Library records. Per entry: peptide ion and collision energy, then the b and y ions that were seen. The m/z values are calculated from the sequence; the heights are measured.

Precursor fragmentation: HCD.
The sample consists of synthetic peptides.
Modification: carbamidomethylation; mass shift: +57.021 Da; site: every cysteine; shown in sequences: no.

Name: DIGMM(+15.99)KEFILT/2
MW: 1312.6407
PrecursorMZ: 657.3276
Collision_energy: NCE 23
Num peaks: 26
120.0655 237 y1+
229.1183 188 b2+
233.1496 937 y2+
286.1397 148 b3+
346.2336 39 y3+
411.1802 14 b7++
417.1802 41 b4+
449.2411 4 y7++
484.7144 235 b8++
493.3021 14 y4+
514.7614 32 y8++
541.2565 768 b9++
543.2721 123 y9++
564.2156 73 b5+
597.7985 548 b10++
599.8141 18 y10++
622.3447 6 y5+
692.3106 14 b6+
750.4396 37 y6+
821.3532 52 b7+
897.4750 77 y7+
968.4216 338 b8+
1028.5155 40 y8+
1081.5056 999 b9+
1085.5370 157 y9+
1194.5897 81 b10+

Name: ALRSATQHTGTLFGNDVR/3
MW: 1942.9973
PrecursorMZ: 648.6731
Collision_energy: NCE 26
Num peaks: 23
175.1190 63 y1+
185.1284 15 b2+
274.1874 970 y2+
433.2356 342 b8++
483.7594 540 b9++
503.2572 72 y4+
512.2701 145 b10++
540.2776 27 y10++
560.2787 202 y5+
562.7940 206 b11++
600.3464 22 b6+
608.8071 125 y11++
619.3360 205 b12++
692.8702 160 b13++
707.3471 401 y6+
721.3810 18 b14++
728.4050 318 b7+
778.4024 31 b15++
820.4312 180 y7+
835.9159 999 b16++
921.4789 110 y8+
978.5003 357 y9+
1079.5480 285 y10+

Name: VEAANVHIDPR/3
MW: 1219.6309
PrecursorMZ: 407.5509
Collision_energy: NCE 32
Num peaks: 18
175.1190 111 y1+
229.1183 65 b2+
272.1717 999 y2+
300.1554 6 b3+
319.1745 5 y5++
368.7086 2 y6++
387.1987 2 y3+
425.7301 1 y7++
461.2487 2 y8++
475.2405 5 b9++
485.2354 11 b5+
496.7672 3 y9++
500.2827 8 y4+
561.2885 2 y10++
637.3416 40 y5+
721.3628 75 b7+
736.4100 11 y6+
921.4901 3 y8+

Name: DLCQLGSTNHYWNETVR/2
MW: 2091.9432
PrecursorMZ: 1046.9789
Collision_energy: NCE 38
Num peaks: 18
175.1190 820 y1+
229.1183 761 b2+
274.1874 158 y2+
375.2350 449 y3+
389.1489 930 b3+
504.2776 214 y4+
517.2075 266 b4+
552.7647 135 y8++
618.3206 513 y5+
630.2916 133 b5+
732.3367 113 y12++
804.3999 999 y6+
967.4632 934 y7+
1104.5221 429 y8+
1218.5651 259 y9+
1319.6127 156 y10+
1406.6448 131 y11+
1463.6663 331 y12+

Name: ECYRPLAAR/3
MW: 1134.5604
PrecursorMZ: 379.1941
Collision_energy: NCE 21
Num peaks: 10
175.1190 41 y1+
246.1561 60 y2+
264.1686 150 y5++
290.0805 26 b2+
317.1932 335 y3+
342.2192 633 y6++
423.7509 999 y7++
430.2773 89 y4+
503.7662 146 y8++
527.3300 329 y5+

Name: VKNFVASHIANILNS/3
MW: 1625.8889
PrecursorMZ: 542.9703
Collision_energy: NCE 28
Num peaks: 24
106.0499 142 y1+
220.0928 377 y2+
228.1707 84 b2+
294.6788 4 b5++
333.1768 21 y3+
342.2136 29 b3+
442.2429 30 b8++
489.2820 22 b4+
498.7849 34 b9++
534.3035 83 b10++
560.3038 4 y5+
588.3504 31 b5+
591.3250 999 b11++
631.3409 6 y6+
647.8669 992 b12++
659.3875 16 b6+
704.4090 221 b13++
746.4196 8 b7+
761.4304 54 b14++
883.4785 14 b8+
996.5625 15 b9+
1039.5531 7 y10+
1181.6426 45 b11+
1294.7267 21 b12+

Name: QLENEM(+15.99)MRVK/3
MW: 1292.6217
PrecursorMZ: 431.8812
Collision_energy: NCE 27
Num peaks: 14
147.1128 264 y1+
242.1499 44 b2+
246.1812 44 y2+
267.1650 19 y4++
340.6827 147 y5++
402.2823 128 y3+
405.2040 377 y6++
462.2255 667 y7++
526.7468 999 y8++
533.3228 262 y4+
574.2654 68 b9++
583.2888 193 y9++
680.3582 140 y5+
809.4008 34 y6+

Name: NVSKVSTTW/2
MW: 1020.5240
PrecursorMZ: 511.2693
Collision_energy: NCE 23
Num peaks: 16
205.0972 290 y1+
214.1186 321 b2+
301.1506 16 b3+
306.1448 99 y2+
407.1925 10 y3+
409.2243 9 b8++
429.2456 5 b4+
454.2478 33 y8++
528.3140 28 b5+
593.2930 18 y5+
615.3461 19 b6+
716.3937 45 b7+
721.3879 50 y6+
808.4199 999 y7+
817.4414 179 b8+
907.4883 18 y8+